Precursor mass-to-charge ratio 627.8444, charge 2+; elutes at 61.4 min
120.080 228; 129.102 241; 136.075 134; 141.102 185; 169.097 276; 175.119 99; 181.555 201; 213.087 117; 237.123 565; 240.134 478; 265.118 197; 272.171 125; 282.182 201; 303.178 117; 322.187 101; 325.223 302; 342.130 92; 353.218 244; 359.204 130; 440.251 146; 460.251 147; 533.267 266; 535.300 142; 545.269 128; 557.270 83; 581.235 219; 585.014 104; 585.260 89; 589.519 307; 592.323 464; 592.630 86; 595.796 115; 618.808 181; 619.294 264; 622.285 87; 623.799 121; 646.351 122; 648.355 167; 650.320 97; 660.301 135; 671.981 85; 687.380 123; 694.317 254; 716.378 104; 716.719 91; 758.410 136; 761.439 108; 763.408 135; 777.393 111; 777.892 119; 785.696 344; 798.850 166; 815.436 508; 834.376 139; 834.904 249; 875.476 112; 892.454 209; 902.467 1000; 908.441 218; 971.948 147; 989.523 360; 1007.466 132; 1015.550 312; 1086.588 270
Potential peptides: {"APALSGANLTSPR": "99%"}
Modified residues: none
Calculated monoisotopic mass: 1253.6728 Da
Matched intensity: 40%
Measured neutral mass: 1253.674 Da
Assignments:
y1: 175.119
y2: 272.171
y3: 359.204
y4: 460.251
y6: 687.380
y7: 758.410
y8: 815.436
y9: 902.467
y10: 1015.550
y11: 1086.588
y12(2+): 592.323
b2: 169.097
b3: 240.134
b4: 353.218
b5: 440.251
a2: 141.102
a4: 325.223
int(PAL): 282.182

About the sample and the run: This sample is of Mus musculus origin. Digestion was done with trypsin. Instrument: LTQ Orbitrap Elite (fragmentation by HCD).